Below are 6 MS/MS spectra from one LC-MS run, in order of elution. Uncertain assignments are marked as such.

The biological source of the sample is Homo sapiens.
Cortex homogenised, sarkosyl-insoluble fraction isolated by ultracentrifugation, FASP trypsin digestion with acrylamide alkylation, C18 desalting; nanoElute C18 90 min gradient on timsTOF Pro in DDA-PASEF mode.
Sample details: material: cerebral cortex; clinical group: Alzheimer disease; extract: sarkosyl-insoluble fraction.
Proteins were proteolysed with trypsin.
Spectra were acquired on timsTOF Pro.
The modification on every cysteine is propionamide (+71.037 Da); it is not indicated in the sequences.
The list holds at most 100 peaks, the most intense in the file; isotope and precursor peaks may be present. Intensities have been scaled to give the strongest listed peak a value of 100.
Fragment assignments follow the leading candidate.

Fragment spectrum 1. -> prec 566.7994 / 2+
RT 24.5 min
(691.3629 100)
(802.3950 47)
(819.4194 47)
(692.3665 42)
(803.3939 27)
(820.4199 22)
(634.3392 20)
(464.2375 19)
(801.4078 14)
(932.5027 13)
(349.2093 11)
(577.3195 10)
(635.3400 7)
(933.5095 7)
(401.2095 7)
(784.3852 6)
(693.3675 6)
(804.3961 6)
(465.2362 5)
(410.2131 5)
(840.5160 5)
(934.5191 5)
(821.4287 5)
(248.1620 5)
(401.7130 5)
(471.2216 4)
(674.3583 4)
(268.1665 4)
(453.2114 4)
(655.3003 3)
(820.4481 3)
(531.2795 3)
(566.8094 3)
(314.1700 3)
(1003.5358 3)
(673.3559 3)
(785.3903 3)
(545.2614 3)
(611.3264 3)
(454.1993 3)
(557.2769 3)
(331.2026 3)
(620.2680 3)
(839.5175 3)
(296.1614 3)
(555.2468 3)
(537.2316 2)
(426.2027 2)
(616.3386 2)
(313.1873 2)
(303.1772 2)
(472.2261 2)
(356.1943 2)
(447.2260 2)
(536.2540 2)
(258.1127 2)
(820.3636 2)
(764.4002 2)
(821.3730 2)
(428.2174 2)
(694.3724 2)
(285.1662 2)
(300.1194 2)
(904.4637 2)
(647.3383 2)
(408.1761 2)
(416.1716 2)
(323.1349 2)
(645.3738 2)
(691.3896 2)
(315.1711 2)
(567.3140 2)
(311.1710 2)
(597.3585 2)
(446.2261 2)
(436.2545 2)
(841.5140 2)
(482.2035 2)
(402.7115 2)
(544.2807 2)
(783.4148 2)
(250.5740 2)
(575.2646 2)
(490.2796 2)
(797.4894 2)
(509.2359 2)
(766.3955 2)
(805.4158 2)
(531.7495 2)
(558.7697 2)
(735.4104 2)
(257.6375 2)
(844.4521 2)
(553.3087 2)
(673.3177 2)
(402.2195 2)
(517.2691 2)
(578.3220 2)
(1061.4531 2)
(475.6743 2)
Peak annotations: 248.1620 y(2) +TK, 349.2093 y(3) +T, 464.2375 y(4) +D, 577.3195 y(5) +L, 634.3392 y(6) +G, 691.3629 y(7) +G, 819.4194 y(8) +Q, 410.2131 y(8)^2, 932.5027 y(9) +I, 1003.5358 y(10) +A, 314.1700 b(3) +EAI, 784.3852 b(8), 331.2026 y(3)-18, 446.2261 y(4)-18, 616.3386 y(6)-18, 673.3559 y(7)-18, 801.4078 y(8)-18, 802.3950 y(8)-17, 401.2095 y(8)-18^2, 296.1614 b(3)-18, 313.1873 int(AIQ), 356.1943 int(IQGG), 401.7130 y(8)-18^2 isotope, 465.2362 y(4) isotope, 578.3220 y(5) isotope, 635.3400 y(6) isotope, 692.3665 y(7) isotope, 693.3675 y(7) 2nd isotope, 694.3724 y(7) 3rd isotope, 785.3903 b(8) isotope, 803.3939 y(8)-17 isotope, 804.3961 y(8)-17 2nd isotope, 820.4199 y(8) isotope, 821.4287 y(8) 2nd isotope, 933.5095 y(9) isotope, 934.5191 y(9) 2nd isotope
Potential peptides:
- EAIQGGLDTTK 99%
Theoretical neutral mass: 1131.5772 Da | Error: +6.2 ppm | Taxon: Homo sapiens

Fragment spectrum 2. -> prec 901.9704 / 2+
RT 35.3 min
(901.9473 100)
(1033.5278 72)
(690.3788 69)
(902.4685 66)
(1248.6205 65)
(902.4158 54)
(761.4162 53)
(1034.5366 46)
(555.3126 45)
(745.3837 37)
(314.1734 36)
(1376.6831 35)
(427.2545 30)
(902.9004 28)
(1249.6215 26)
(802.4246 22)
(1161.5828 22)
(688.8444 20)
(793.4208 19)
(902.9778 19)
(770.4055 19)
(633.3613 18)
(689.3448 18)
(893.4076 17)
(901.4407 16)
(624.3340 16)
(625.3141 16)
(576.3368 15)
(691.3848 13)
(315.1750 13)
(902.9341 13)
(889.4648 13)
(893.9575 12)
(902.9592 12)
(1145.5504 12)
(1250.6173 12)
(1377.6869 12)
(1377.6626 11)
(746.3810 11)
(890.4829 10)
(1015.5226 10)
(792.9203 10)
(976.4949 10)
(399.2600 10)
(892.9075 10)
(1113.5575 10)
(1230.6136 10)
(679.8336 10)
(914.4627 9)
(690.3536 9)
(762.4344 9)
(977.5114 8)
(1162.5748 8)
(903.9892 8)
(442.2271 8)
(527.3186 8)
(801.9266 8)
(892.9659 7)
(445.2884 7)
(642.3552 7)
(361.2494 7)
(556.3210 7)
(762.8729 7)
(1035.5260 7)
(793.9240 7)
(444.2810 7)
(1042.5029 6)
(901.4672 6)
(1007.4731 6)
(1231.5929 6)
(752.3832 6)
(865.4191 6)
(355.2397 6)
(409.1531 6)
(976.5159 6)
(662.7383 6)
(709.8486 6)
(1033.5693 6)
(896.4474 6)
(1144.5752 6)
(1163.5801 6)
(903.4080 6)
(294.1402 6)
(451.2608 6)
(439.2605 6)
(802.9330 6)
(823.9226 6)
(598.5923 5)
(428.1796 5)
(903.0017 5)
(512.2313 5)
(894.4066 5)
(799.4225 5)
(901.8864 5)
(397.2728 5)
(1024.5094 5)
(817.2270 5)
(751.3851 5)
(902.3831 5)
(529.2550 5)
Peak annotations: 1161.5828 y(9), 1248.6205 y(10) +S, 1376.6831 y(11) +Q, 688.8444 y(11)^2, 745.3837 y(12)^2 +L, 801.9266 y(13)^2 +I, 314.1734 b(3) +EAI, 427.2545 b(4) +L, 555.3126 b(5) +Q, 642.3552 b(6) +S, 1144.5752 y(9)-17, 1230.6136 y(10)-18, 1231.5929 y(10)-17, 679.8336 y(11)-18^2, 792.9203 y(13)-18^2, 793.4208 y(13)-17^2, 624.3340 b(6)-18, 625.3141 b(6)-17, 892.9659 p-18^2, 355.2397 int(ILQ), 315.1750 b(3) isotope, 556.3210 b(5) isotope, 689.3448 y(11)^2 isotope, 793.9240 y(13)-17^2 isotope, 1249.6215 y(10) isotope, 1250.6173 y(10) 2nd isotope, 1377.6869 y(11) isotope
Potential peptides:
- EAILQSKEGECQQLR 85%
Theoretical neutral mass: 1801.8992 Da | Error: +15.0 ppm | Taxon: Homo sapiens

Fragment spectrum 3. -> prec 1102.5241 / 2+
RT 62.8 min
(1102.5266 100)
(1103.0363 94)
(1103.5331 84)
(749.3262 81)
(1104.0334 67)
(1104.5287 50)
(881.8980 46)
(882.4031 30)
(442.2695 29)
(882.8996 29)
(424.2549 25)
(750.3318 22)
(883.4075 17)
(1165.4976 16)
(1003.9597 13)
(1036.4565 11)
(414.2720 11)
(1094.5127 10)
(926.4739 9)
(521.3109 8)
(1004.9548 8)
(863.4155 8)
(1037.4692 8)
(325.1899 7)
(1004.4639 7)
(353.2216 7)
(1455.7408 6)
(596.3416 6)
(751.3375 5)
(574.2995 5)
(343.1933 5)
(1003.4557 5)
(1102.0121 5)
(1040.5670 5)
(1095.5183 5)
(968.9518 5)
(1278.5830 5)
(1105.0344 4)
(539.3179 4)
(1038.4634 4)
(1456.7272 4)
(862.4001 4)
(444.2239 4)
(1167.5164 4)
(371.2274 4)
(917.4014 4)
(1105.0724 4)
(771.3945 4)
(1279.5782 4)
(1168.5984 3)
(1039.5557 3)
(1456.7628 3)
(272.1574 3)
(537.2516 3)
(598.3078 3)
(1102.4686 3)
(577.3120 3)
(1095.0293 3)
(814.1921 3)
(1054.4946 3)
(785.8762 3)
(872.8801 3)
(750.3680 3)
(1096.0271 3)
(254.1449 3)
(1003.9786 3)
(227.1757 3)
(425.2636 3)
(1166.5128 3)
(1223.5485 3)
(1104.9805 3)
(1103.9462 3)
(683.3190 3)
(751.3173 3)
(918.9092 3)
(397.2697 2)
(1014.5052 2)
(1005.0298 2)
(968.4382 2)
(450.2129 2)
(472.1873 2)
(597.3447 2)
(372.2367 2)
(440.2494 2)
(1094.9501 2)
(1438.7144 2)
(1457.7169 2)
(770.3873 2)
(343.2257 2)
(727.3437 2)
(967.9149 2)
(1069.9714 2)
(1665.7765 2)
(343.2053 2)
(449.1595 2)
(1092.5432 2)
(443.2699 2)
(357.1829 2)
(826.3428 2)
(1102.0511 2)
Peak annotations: 537.2516 y(4), 749.3262 y(6) +PD, 862.4001 y(7) +I, 1036.4565 y(8) +C, 1165.4976 y(9) +E, 1278.5830 y(10) +I, 881.8980 y(15)^2, 917.4014 y(16)^2 +A, 1003.4557 y(18)^2 +AT, 371.2274 b(4), 442.2695 b(5) +A, 539.3179 b(6) +P, 596.3416 b(7) +G, 770.3873 b(8) +C, 926.4739 b(10) +GV, 1039.5557 b(11) +I, 1168.5984 b(12) +E, 1455.7408 b(14) +CI, 872.8801 y(15)-18^2, 353.2216 b(4)-18, 424.2549 b(5)-18, 521.3109 b(6)-18, 414.2720 a(5), 1102.5266 p^2, 444.2239 int(CGVI), 443.2699 b(5) isotope, 597.3447 b(7) isotope, 750.3318 y(6) isotope, 751.3375 y(6) 2nd isotope, 882.4031 y(15)^2 isotope, 882.8996 y(15)^2 2nd isotope, 883.4075 y(15)^2 3rd isotope, 1103.0363 p^2 isotope, 1103.5331 p^2 2nd isotope, 1104.0334 p^2 3rd isotope, 1279.5782 y(10) isotope
Potential peptides:
- VVATAPGCGVIECIPDCTSR 99%
Theoretical neutral mass: 2203.0435 Da | Error: -4.5 ppm

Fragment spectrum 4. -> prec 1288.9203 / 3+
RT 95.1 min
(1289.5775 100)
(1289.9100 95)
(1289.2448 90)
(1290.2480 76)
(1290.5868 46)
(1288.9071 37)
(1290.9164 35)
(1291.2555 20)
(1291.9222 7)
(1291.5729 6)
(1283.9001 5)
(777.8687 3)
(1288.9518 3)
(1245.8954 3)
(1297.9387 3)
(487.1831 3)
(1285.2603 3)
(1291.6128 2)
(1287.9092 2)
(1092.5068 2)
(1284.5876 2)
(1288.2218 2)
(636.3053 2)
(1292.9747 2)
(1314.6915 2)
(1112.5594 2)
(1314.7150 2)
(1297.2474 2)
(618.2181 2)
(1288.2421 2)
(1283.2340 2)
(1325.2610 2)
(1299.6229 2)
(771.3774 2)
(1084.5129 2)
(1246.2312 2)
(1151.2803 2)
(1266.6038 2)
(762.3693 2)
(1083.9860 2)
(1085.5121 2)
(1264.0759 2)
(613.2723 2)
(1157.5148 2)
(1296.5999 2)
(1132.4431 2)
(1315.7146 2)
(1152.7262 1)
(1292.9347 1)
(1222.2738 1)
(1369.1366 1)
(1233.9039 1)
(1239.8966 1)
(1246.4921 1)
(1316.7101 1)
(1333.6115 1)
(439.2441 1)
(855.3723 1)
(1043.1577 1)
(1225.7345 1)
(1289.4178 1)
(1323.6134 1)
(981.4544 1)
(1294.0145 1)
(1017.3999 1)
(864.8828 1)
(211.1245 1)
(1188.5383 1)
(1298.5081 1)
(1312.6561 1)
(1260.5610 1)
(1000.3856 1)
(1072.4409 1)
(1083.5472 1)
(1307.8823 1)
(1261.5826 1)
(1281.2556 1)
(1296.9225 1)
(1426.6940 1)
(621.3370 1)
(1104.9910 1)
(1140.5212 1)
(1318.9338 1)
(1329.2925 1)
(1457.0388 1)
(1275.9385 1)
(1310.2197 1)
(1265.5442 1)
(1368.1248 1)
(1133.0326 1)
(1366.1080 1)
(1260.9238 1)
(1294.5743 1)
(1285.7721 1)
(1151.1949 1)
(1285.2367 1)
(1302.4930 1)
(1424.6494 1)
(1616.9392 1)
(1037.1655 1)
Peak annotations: 1157.5148 y(11), 1424.6494 y(27)^2, 487.1831 b(5), 1017.3999 b(10), 855.3723 y(16)-18^2, 1000.3856 b(10)-17, 1283.2340 p-17^3, 1288.9071 p^3, 1289.2448 p^3 isotope, 1289.5775 p^3 2nd isotope, 1289.9100 p^3 3rd isotope
Potential peptides:
- GDQDAGACEVNPLACLPQAAACAPDLPAFSHGGFSHN 60%

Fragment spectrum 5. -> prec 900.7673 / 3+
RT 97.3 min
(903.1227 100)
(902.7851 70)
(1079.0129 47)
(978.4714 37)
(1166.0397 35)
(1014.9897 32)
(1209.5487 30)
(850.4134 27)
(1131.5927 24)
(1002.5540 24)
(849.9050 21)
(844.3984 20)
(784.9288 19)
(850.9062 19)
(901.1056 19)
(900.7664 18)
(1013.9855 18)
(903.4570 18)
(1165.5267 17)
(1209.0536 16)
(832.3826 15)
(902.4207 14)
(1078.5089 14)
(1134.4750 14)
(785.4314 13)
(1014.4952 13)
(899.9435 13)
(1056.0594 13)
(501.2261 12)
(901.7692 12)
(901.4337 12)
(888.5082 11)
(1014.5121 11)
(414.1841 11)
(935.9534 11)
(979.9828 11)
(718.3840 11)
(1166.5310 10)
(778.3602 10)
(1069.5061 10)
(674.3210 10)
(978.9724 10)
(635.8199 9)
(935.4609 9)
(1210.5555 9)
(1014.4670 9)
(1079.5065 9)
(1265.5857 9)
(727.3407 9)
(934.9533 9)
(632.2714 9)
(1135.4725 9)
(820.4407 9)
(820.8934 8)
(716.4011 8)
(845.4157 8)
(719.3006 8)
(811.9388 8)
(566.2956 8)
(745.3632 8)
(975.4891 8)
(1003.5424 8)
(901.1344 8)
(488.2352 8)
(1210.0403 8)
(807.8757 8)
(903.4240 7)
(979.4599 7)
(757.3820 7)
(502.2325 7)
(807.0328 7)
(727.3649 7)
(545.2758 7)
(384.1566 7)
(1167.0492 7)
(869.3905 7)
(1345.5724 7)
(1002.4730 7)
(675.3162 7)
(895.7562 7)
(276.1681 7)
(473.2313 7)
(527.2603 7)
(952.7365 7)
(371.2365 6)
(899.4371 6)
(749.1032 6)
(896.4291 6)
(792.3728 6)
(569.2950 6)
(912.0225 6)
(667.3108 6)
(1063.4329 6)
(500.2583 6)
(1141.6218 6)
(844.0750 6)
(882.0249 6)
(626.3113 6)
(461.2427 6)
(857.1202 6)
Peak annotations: 276.1681 y(2) +TR, 635.8199 y(9)^2, 849.9050 y(13)^2, 934.9533 y(15)^2 +AV, 978.4714 y(16)^2 +S, 1013.9855 y(17)^2 +A, 1078.5089 y(18)^2 +E, 1165.5267 y(19)^2 +C, 1209.0536 y(20)^2 +S, 1265.5857 y(21)^2 +L, 371.2365 b(4), 545.2758 b(5) +C, 674.3210 b(6) +E, 745.3632 b(7) +A, 832.3826 b(8) +S, 1002.4730 b(10) +AV, 792.3728 y(6)-17, 1069.5061 y(18)-18^2, 527.2603 b(5)-18, 727.3407 b(7)-18, 900.7664 p^3, 488.2352 int(KEET), 850.4134 y(13)^2 isotope, 901.1056 p^3 isotope, 901.4337 p^3 2nd isotope, 901.7692 p^3 3rd isotope, 935.4609 y(15)^2 isotope, 978.9724 y(16)^2 isotope, 1014.4952 y(17)^2 isotope, 1209.5487 y(20)^2 isotope, 1210.0403 y(20)^2 2nd isotope
Potential peptides:
- GILSCEASAVPMAEFQWFKEETR 90%
Theoretical neutral mass: 2699.2724 Da | Error: +2.9 ppm | Taxon: Homo sapiens
Likely co-fragmented peptide: DATNVGDEGGFAPNILENSEALELVK/3 at m/z 901.45, with 888.5082 y(8), 1002.5540 y(9), 1063.4329 b(11), 1131.5927 y(10), 1134.4750 b(12), 1345.5724 b(14)

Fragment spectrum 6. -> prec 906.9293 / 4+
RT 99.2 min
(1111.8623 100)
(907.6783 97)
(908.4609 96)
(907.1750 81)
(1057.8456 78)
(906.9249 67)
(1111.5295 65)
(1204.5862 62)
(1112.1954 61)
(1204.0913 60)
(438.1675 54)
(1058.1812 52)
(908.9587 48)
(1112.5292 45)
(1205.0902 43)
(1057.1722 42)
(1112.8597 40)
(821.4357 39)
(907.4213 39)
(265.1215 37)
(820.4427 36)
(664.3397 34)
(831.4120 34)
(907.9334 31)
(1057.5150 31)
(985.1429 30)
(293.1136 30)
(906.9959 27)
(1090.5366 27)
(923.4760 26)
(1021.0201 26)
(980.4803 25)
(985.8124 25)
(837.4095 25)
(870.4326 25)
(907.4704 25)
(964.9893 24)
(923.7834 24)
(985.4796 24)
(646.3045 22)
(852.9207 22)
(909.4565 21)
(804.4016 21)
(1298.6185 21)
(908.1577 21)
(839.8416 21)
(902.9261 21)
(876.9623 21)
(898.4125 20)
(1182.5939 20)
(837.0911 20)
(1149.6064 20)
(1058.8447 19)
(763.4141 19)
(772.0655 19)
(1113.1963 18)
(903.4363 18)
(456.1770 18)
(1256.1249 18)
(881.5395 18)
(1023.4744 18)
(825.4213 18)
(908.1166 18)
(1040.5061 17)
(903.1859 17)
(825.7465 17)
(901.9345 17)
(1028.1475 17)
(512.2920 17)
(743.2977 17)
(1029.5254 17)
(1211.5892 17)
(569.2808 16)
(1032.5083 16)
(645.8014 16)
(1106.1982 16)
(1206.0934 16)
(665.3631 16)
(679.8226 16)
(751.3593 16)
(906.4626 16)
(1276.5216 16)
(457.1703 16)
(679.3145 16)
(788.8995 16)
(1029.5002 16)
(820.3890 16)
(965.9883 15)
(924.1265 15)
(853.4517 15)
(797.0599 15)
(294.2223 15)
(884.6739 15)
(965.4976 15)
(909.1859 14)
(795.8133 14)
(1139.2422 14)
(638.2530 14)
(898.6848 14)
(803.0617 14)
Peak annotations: 645.8014 y(10)^2, 964.9893 y(16)^2, 1149.6064 y(19)^2 +IQQ, 870.4326 y(21)^3 +HC, 985.1429 y(25)^3, 1028.1475 y(26)^3 +E, 1057.1722 y(27)^3 +S, 1111.5295 y(28)^3 +Y, 293.1136 b(2) +EY, 456.1770 b(3) +Y, 743.2977 b(6) +SEA, 438.1675 b(3)-18, 839.8416 b(14)-18^2, 265.1215 a(2), 906.9249 p^4, 646.3045 y(10)^2 isotope, 907.1750 p^4 isotope, 907.4213 p^4 2nd isotope, 907.6783 p^4 3rd isotope, 965.4976 y(16)^2 isotope, 985.4796 y(25)^3 isotope, 985.8124 y(25)^3 2nd isotope, 1057.5150 y(27)^3 isotope, 1057.8456 y(27)^3 2nd isotope, 1058.1812 y(27)^3 3rd isotope, 1111.8623 y(28)^3 isotope, 1112.1954 y(28)^3 2nd isotope, 1112.5292 y(28)^3 3rd isotope
Potential peptides:
- EYYSEADASHCIQQILEAVLHCHQM(+15.99)GVVHR 90%
Theoretical neutral mass: 3623.6708 Da | Error: +4.8 ppm